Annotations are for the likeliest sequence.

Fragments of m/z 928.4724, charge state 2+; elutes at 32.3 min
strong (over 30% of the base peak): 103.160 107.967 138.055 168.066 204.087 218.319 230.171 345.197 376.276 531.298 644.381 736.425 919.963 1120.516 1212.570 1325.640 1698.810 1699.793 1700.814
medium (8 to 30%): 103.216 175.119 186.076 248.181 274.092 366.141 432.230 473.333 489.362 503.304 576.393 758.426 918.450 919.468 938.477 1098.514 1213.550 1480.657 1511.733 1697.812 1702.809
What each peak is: 376.276 = y(1); 489.362 = y(2); 576.393 = y(3); 736.425 = y(4); 938.477 = y(6); 1098.514 = y(7); 1212.570 = y(8); 1325.640 = y(9); 1511.733 = y(11); 345.197 = b(1); 432.230 = b(2); 531.298 = b(3); 644.381 = b(4); 758.426 = b(5); 918.450 = b(6); 1120.516 = b(8); 1480.657 = b(11); 503.304 = a(3); 919.468 = precursor-18^2+; 919.963 = precursor-17^2+; 230.171 = cleaved tag
Potential peptides:
1) [+229.1629]-DSVLNC[+57.0215]SDC[+57.0215]SIK[+229.1629] | 99%
Mods: a TMT 6/10/11-plex tag on the N-terminus, carbamidomethylation on C6, carbamidomethylation on C9 and a TMT 6/10/11-plex tag on K12
Mass error: +4.4 ppm
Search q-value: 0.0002
Protein match: Tudor domain-containing protein 7 (Tdrd7, Q9R1R4)
Location: 808-819
Observed mass: 1854.930 Da
Order not fixed by the main ion series: S7-D8

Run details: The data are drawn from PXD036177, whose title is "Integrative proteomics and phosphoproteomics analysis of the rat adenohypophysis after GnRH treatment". This sample is of Rattus norvegicus origin. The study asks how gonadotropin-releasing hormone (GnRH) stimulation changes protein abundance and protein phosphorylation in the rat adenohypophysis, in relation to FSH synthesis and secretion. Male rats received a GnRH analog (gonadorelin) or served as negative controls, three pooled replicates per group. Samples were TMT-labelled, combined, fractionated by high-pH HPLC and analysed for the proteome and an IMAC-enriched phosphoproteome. The sample: material: adenohypophysis; multiplexed conditions: negative control and GnRH (gonadorelin) treated. Proteins were subjected to digestion with trypsin. The measurements used Q Exactive HF as the mass spectrometer and HCD for fragmentation.